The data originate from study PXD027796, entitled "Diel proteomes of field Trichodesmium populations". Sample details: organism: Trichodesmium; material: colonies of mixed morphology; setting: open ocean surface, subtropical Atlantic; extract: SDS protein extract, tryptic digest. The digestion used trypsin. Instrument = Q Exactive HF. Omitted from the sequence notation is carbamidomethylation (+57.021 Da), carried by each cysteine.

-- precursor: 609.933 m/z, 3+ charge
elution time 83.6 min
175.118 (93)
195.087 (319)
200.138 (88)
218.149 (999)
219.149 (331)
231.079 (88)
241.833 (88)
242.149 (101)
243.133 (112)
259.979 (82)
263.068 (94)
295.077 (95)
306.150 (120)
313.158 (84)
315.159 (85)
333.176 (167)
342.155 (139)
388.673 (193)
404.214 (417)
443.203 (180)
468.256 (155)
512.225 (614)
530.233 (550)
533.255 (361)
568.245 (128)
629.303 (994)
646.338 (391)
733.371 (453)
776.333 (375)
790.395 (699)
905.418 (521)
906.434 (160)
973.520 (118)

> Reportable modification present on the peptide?
Yes. To be listed: oxidation on M7 and oxidation on M8.

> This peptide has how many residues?
The peptide is 17 residues long.

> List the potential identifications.
HGFTSVM[+15.9949]M[+15.9949]DGSLEADAK - 0.99

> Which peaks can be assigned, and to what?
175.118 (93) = n/a
195.087 (319) = b2
200.138 (88) = y2-H2O
218.149 (999) = y2
219.149 (331) = n/a
231.079 (88) = n/a
241.833 (88) = n/a
242.149 (101) = n/a
243.133 (112) = int. LE
259.979 (82) = n/a
263.068 (94) = int. M[+15.9949]D
295.077 (95) = int. M[+15.9949]M[+15.9949]
306.150 (120) = b6-H2O²⁺
313.158 (84) = n/a
315.159 (85) = b6²⁺
333.176 (167) = y3
342.155 (139) = b3
388.673 (193) = b7²⁺
404.214 (417) = y4
443.203 (180) = b4
468.256 (155) = n/a
512.225 (614) = b5-H2O
530.233 (550) = b5
533.255 (361) = y5
568.245 (128) = n/a
629.303 (994) = b6
646.338 (391) = y6
733.371 (453) = y7
776.333 (375) = b7
790.395 (699) = y8
905.418 (521) = y9
906.434 (160) = n/a
973.520 (118) = n/a

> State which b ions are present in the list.
b2, b3, b4, b5, b6 and b7.